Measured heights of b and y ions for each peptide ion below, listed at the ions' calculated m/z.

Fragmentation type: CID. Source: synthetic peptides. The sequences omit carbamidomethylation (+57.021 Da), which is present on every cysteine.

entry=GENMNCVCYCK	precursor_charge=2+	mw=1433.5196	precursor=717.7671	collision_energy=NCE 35
│ mass │ INTENSITY [%] │ assignment │
│ 301.114 │ 12 │ b3 │
│ 307.143 │ 23 │ y2 │
│ 432.155 │ 12 │ b4 │
│ 470.207 │ 46 │ y3 │
│ 546.198 │ 12 │ b5 │
│ 567.714 │ 4 │ y8(2+) │
│ 624.735 │ 85 │ y9(2+) │
│ 630.237 │ 100 │ y4 │
│ 689.256 │ 15 │ y10(2+) │
│ 706.228 │ 15 │ b6 │
│ 729.306 │ 31 │ y5 │
│ 805.297 │ 19 │ b7 │
│ 889.336 │ 46 │ y6 │
│ 965.327 │ 15 │ b8 │
│ 1003.379 │ 77 │ y7 │
│ 1128.391 │ 12 │ b9 │
│ 1134.420 │ 19 │ y8 │
│ 1248.463 │ 8 │ y9 │
│ 1288.421 │ 12 │ b10 │
END

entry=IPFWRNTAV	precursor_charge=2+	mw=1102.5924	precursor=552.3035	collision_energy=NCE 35
│ mass │ INTENSITY [%] │ assignment │
│ 211.144 │ 3 │ b2 │
│ 358.213 │ 2 │ b3 │
│ 447.235 │ 6 │ y7(2+) │
│ 458.245 │ 5 │ b7(2+) │
│ 493.764 │ 11 │ b8(2+) │
│ 495.761 │ 100 │ y8(2+) │
│ 544.292 │ 4 │ b4 │
│ 560.315 │ 4 │ y5 │
│ 700.393 │ 1 │ b5 │
│ 746.394 │ 12 │ y6 │
│ 893.463 │ 18 │ y7 │
│ 915.484 │ 2 │ b7 │
│ 986.521 │ 2 │ b8 │
│ 990.516 │ 9 │ y8 │
END

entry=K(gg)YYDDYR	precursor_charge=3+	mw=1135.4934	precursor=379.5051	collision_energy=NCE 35
│ mass │ INTENSITY [%] │ assignment │
│ 136.074 │ 45 │ imm Y │
│ 169.595 │ 1 │ y2(2+) │
│ 175.119 │ 5 │ y1 │
│ 203.608 │ 4 │ b2(2+) │
│ 227.108 │ 4 │ y3(2+) │
│ 284.622 │ 28 │ y4(2+) │
│ 338.182 │ 25 │ y2 │
│ 342.653 │ 30 │ b4(2+) │
│ 366.153 │ 100 │ y5(2+) │
│ 400.167 │ 21 │ b5(2+) │
│ 406.208 │ 80 │ b2 │
│ 447.685 │ 5 │ y6(2+) │
│ 453.209 │ 36 │ y3 │
│ 481.698 │ 3 │ b6(2+) │
│ 568.236 │ 69 │ y4 │
│ 569.272 │ 28 │ b3 │
│ 684.299 │ 3 │ b4 │
│ 731.299 │ 10 │ y5 │
END

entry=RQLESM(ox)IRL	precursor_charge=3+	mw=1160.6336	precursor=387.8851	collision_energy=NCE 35
│ mass │ INTENSITY [%] │ assignment │
│ 132.102 │ 10 │ y1 │
│ 201.147 │ 15 │ y3(2+) │
│ 264.150 │ 40 │ b4(2+) │
│ 274.665 │ 20 │ y4(2+) │
│ 285.167 │ 20 │ b2 │
│ 288.203 │ 25 │ y2 │
│ 307.666 │ 20 │ b5(2+) │
│ 318.181 │ 100 │ y5(2+) │
│ 381.184 │ 20 │ b6(2+) │
│ 398.251 │ 40 │ b3 │
│ 401.287 │ 75 │ y3 │
│ 437.726 │ 15 │ b7(2+) │
│ 439.244 │ 5 │ y7(2+) │
│ 515.777 │ 40 │ b8(2+) │
│ 527.294 │ 55 │ b4 │
│ 548.323 │ 25 │ y4 │
│ 614.326 │ 10 │ b5 │
│ 635.354 │ 50 │ y5 │
END

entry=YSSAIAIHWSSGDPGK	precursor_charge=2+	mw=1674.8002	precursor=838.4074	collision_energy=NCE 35
│ mass │ INTENSITY [%] │ assignment │
│ 301.187 │ 39 │ y3 │
│ 409.172 │ 2 │ b4 │
│ 417.193 │ 1 │ y8(2+) │
│ 422.222 │ 4 │ b8(2+) │
│ 473.235 │ 2 │ y5 │
│ 485.723 │ 1 │ y9(2+) │
│ 522.256 │ 2 │ b5 │
│ 558.777 │ 1 │ b10(2+) │
│ 560.267 │ 4 │ y6 │
│ 577.783 │ 2 │ y11(2+) │
│ 593.293 │ 6 │ b6 │
│ 634.325 │ 7 │ y12(2+) │
│ 647.299 │ 12 │ y7 │
│ 669.844 │ 15 │ y13(2+) │
│ 688.318 │ 3 │ b13(2+) │
│ 706.377 │ 5 │ b7 │
│ 713.360 │ 10 │ y14(2+) │
│ 736.844 │ 1 │ b14(2+) │
│ 756.876 │ 3 │ y15(2+) │
│ 765.355 │ 1 │ b15(2+) │
│ 843.436 │ 3 │ b8 │
│ 970.438 │ 44 │ y9 │
│ 1029.515 │ 12 │ b9 │
│ 1083.522 │ 20 │ y10 │
│ 1116.547 │ 6 │ b10 │
│ 1154.559 │ 32 │ y11 │
│ 1203.579 │ 17 │ b11 │
│ 1260.601 │ 2 │ b12 │
│ 1267.643 │ 7 │ y12 │
│ 1338.680 │ 2 │ y13 │
│ 1375.628 │ 100 │ b13 │
│ 1529.702 │ 4 │ b15 │
END

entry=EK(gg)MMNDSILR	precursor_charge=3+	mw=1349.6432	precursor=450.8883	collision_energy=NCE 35
│ mass │ INTENSITY [%] │ assignment │
│ 175.119 │ 16 │ y1 │
│ 186.598 │ 5 │ b2(2+) │
│ 201.147 │ 18 │ y3(2+) │
│ 244.663 │ 11 │ y4(2+) │
│ 252.118 │ 4 │ b3(2+) │
│ 288.203 │ 100 │ y2 │
│ 302.177 │ 13 │ y5(2+) │
│ 317.638 │ 1 │ b4(2+) │
│ 359.198 │ 25 │ y6(2+) │
│ 372.188 │ 5 │ b2 │
│ 374.659 │ 9 │ b5(2+) │
│ 401.287 │ 93 │ y3 │
│ 424.718 │ 18 │ y7(2+) │
│ 432.173 │ 61 │ b6(2+) │
│ 475.689 │ 25 │ b7(2+) │
│ 488.319 │ 71 │ y4 │
│ 490.239 │ 16 │ y8(2+) │
│ 503.228 │ 6 │ b3 │
│ 532.231 │ 18 │ b8(2+) │
│ 588.773 │ 5 │ b9(2+) │
│ 603.346 │ 45 │ y5 │
│ 611.308 │ 10 │ y9(2+) │
│ 634.269 │ 6 │ b4 │
│ 717.389 │ 15 │ y6 │
│ 748.312 │ 4 │ b5 │
│ 863.339 │ 2 │ b6 │
│ 950.371 │ 1 │ b7 │
END